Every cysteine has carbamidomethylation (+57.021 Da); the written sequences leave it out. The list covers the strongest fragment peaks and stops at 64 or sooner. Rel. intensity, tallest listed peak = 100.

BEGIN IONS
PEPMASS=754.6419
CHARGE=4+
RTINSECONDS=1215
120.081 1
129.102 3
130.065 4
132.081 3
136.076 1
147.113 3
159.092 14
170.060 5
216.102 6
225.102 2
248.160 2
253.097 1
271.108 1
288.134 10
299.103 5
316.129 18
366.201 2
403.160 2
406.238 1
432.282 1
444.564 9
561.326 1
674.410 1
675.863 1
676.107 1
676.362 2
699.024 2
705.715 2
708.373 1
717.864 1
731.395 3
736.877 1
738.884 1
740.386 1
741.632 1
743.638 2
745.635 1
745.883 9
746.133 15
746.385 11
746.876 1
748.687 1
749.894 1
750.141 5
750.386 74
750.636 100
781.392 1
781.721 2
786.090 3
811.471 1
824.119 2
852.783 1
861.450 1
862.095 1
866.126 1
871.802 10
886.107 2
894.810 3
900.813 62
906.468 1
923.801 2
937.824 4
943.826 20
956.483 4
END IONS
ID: WESGSLLEREEKEKLFNEHIEALTK, very likely, 90%
Mods: none | Monoisotopic mass: 3014.5349 Da | Precursor error: +1.2 ppm | Intensity explained: 74% | Backbone bonds with an ion: 10 of 24 | Source protein: Transcription elongation regulator 1 (TCERG1, O14776) | Species: Homo sapiens | Measured neutral mass: 3014.538 Da
Assignments: 750.636: precursor-NH3^4 isotope, 750.386: precursor-NH3^4, 900.813: y23^3, 943.826: y24^3, 316.129: b2, 159.092: W immonium, 288.134: a2, 871.802: y22^3, 750.141: precursor-H2O^4, 147.113: y1, 786.090: y19^3, 129.102: y1-H2O, 248.160: y2, 781.721: b19^3 isotope, 403.160: b3, 674.410: y6, 675.863: y23^4, 432.282: y4, 781.392: b19^3, 811.471: y7, 862.095: b21^3, 561.326: y5, 120.081: F immonium, 406.238: y7^2

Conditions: Species of origin: Homo sapiens. Conditions of this sample: clinical group: histologically normal; time: fetal; material: ovary; extract: basic reversed-phase peptide fractionation; method: basic reversed-phase fractionation, LTQ Orbitrap Velos; fraction: 22. The digest was prepared with trypsin. The data were collected using HCD fragmentation.